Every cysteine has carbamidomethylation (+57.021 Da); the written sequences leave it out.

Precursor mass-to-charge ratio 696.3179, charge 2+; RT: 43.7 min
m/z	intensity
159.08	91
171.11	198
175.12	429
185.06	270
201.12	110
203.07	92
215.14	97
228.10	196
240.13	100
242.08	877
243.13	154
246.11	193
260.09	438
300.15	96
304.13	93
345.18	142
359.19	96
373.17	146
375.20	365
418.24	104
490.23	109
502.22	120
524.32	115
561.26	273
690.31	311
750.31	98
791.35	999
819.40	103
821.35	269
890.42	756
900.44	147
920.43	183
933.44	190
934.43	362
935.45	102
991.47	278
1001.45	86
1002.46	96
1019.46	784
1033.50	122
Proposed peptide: DSGLEVTEAN[Deamidated]AER
Confidence in the match: 99%
Modified residues: deamidation on N10
Elemental formula: C55H90N16O26
Error: +0.0 ppm
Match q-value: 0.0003
Protein's organism: Cupriavidus metallidurans
Precursor neutral mass: 1390.621 Da
Order not fixed by the main ion series: D1-S2, A11-E12
Identified fragments:
- 791.35: y7
- 242.08: b3-H2O
- 1019.46: y9
- 890.42: y8
- 260.09: b3
- 175.12: y1
- 375.20: y3
- 690.31: y6
- 561.26: y5
- 185.06: b2-H2O
- 171.11: int(GL)
- 243.13: int(LE)
- 373.17: b4
- 345.18: a4
- 502.22: b5
- 201.12: int(VT)
- 490.23: y4
- 215.14: int(LE-CO)
- 300.15: int(GLE)
- 1002.46: y9-H2O iso1
- 203.07: b2
- 1001.45: y9-H2O

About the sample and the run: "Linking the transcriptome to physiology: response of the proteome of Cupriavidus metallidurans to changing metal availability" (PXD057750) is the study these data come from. The sample was prepared from Cupriavidus metallidurans CH34. Ultrasonication, ultracentrifugation into soluble and membrane fractions, SP3 digestion with trypsin/Lys-C, C18 cleanup; 180 min nanoLC gradient, Orbitrap Exploris 480 with FAIMS, label-free. Experimental condition: medium: Tris-buffered mineral salt medium with sodium gluconate. Peptides were generated by digestion with trypsin. Peptides were fragmented with HCD and the spectra were recorded on Orbitrap Exploris 480.